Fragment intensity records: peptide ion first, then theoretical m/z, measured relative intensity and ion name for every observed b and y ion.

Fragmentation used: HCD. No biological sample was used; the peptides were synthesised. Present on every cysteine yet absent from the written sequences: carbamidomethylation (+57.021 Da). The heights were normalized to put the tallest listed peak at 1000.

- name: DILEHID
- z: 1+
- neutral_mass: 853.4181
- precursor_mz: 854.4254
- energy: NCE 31
# m/e|RelativeIntensity|Ion
229.118|220|b2
247.129|30|y2
342.202|200|b3
384.188|850|y3
471.245|180|b4
513.230|180|y4
608.304|1000|b5
626.314|150|y5
721.388|350|b6
739.398|40|y6
END

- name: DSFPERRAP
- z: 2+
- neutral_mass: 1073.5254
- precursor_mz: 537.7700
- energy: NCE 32
# m/e|RelativeIntensity|Ion
203.066|50|b2
250.159|140|y4^2
343.209|50|y3
363.206|110|y6^2
436.741|50|y7^2
480.257|1000|y8^2
499.310|20|y4
725.405|70|y6
732.331|20|b6
END

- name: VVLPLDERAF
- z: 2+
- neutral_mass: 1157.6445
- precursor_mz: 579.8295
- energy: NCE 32
# m/e|RelativeIntensity|Ion
199.144|530|b2
312.228|50|b3
393.224|30|y3
424.219|520|y7^2
480.761|90|y8^2
522.267|220|y4
637.294|180|y5
750.378|180|y6
847.431|1000|y7
960.515|240|y8
1059.583|30|y9
END

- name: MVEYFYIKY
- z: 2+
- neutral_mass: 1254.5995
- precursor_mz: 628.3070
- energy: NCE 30
# m/e|RelativeIntensity|Ion
182.081|130|y1
231.116|1000|b2
310.176|940|y2
360.159|420|b3
367.200|20|y5^2
423.260|290|y3
523.222|80|b4
586.324|250|y4
670.291|70|b5
733.392|290|y5
833.354|50|b6
896.455|380|y6
1025.498|840|y7
1124.566|240|y8
END

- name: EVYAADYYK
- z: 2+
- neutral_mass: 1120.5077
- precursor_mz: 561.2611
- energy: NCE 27
# m/e|RelativeIntensity|Ion
147.113|70|y1
229.118|270|b2
310.176|120|y2
392.182|30|b3
447.206|260|y7^2
473.239|160|y3
588.266|280|y4
659.304|860|y5
730.341|860|y6
893.404|1000|y7
992.472|20|y8
END

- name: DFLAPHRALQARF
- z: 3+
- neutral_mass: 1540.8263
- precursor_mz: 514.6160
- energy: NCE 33
# m/e|RelativeIntensity|Ion
166.086|66|y1
263.103|494|b2
376.187|154|b3
431.256|33|y7^2
447.224|11|b4
499.786|77|y8^2
521.283|22|y4
548.312|1000|y9^2
583.831|769|y10^2
640.373|681|y11^2
705.404|22|y6
END

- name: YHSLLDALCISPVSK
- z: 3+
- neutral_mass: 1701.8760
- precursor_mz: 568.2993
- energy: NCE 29
# m/e|RelativeIntensity|Ion
147.113|30|y1
215.637|10|y4^2
234.145|180|y2
301.130|100|b2
333.213|30|y3
365.182|30|b6^2
388.162|50|b3
395.710|200|y7^2
400.701|130|b7^2
430.266|420|y4
452.252|50|y8^2
457.243|40|b8^2
501.246|50|b4
517.298|700|y5
537.258|10|b9^2
614.330|70|b5
630.382|630|y6
637.316|30|b11^2
729.357|220|b6
790.413|1000|y7
800.394|870|b7
903.497|80|y8
913.478|300|b8
1073.508|90|b9
END

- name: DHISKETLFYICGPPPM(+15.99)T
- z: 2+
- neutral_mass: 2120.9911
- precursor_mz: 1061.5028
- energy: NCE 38
# m/e|RelativeIntensity|Ion
120.066|20|y1
253.093|780|b2
267.101|70|y2
364.154|380|y3
366.177|420|b3
453.209|150|b4
461.206|1000|y4
536.277|30|b9^2
558.259|450|y5
581.304|50|b5
615.281|100|y6
617.809|40|b10^2
710.347|70|b6
811.394|60|b7
924.479|80|b8
1071.547|100|b9
1234.610|60|b10
END